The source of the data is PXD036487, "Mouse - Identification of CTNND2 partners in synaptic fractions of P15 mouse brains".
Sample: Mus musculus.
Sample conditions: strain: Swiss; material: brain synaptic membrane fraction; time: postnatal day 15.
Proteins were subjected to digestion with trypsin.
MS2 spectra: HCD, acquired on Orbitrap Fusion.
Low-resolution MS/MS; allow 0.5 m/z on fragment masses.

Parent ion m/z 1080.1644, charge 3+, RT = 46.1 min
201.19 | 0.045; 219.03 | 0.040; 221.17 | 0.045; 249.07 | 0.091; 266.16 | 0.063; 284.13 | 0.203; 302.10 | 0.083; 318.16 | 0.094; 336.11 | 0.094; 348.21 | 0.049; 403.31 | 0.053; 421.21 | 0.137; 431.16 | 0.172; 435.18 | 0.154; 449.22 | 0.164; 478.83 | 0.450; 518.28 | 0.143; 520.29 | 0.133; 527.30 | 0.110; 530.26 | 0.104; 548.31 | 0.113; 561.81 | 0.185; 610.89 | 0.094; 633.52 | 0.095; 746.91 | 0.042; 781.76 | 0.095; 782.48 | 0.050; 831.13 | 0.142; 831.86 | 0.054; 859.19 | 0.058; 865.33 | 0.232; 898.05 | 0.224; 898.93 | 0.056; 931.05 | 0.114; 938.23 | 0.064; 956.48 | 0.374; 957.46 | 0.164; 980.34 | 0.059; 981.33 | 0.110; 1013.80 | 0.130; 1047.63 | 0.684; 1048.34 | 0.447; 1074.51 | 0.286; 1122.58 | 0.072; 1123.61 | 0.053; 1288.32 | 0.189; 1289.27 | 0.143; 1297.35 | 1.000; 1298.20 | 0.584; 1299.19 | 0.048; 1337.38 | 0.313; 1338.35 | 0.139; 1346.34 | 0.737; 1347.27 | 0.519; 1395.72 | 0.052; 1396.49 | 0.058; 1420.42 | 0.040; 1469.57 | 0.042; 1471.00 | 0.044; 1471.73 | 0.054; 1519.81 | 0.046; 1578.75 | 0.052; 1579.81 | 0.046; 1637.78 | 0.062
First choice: LSTFVPYQDRGGQEPAGAGSPS(ph)PPEDRNTK, 90%
Elemental formula: C135H209N40O51P | Theoretical neutral mass: 3237.4728 Da | Error: -0.4 ppm | Share of listed intensity explained: 59% | Bond coverage: 10 of 29 | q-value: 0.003 | Source protein: Protocadherin 1 (Pcdh1, F7BJK1) | Organism: Mus musculus | Observed mass: 3237.471 Da | Stretches of unproven order: L1-S2, P6-E14, P15-A16, G17-A18, G19-S20, P21-S22, P23-D26, R27-K30
Peak assignments: 1297.35 -> y_24++ or y_25-H3PO4++, 1346.34 -> y_25++, 1047.63 -> parent-H3PO4+++, 478.83 -> y_8++, 956.48 -> y_8, 1074.51 -> parent-H2O+++, 898.05 -> y_25+++, 284.13 -> b_3-H2O, 561.81 -> y_10-H3PO4++, 431.16 -> b_4-H2O, 449.22 -> b_4, 957.46 -> y_8 13C, 518.28 -> y_4, 831.13 -> y_16++, 520.29 -> a_5, 1013.80 -> y_28+++, 931.05 -> y_26+++, 548.31 -> b_5, 530.26 -> b_5-H2O, 610.89 -> y_10++, 302.10 -> b_3, 1122.58 -> y_10-H3PO4, 938.23 -> b_18++, 1395.72 -> y_26++, 1578.75 -> b_14, 1579.81 -> b_14 13C, 1519.81 -> y_28++, 201.19 -> b_2, 1471.00 -> y_28-H3PO4++, 1469.57 -> y_27++, 746.91 -> y_14++, 1420.42 -> y_27-H3PO4++